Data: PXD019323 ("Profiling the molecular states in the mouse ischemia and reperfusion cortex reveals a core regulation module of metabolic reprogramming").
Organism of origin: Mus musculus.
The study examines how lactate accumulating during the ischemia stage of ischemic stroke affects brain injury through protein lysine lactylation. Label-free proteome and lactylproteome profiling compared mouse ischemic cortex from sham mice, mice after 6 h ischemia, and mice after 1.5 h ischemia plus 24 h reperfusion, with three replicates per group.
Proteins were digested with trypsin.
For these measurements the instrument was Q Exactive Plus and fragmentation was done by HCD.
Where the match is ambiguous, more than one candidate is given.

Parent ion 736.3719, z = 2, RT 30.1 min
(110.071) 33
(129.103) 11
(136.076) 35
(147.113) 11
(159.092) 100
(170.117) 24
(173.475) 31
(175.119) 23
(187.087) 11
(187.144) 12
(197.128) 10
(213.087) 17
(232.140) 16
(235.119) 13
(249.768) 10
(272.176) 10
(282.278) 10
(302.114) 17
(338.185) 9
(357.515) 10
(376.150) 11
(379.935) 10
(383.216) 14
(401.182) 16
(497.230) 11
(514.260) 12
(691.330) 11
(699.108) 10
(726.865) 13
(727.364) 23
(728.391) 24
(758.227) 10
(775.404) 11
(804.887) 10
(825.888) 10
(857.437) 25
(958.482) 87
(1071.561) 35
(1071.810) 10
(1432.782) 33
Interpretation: VDWLTEK(hib)MHAR [0.90]
Modified residues: hydroxyisobutyrylation on K7; Intensity explained: 53%; Backbone bonds with an ion: 7 of 10; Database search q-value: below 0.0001; Order not shown by the fragments: V1-W3, H9-A10
Ions assigned:
| m/z | ion |
|---|---|
| 110.071 | immonium H |
| 159.092 | immonium W |
| 175.119 | y_1 |
| 302.114 | DW internal |
| 383.216 | y_3 |
| 401.182 | b_3 |
| 497.230 | y_4-NH3 |
| 514.260 | b_4 |
| 727.364 | precursor-H2O 2+ |
| 728.391 | y_5 |
| 857.437 | y_6 |
| 958.482 | b_7 |
| 1071.561 | y_8 |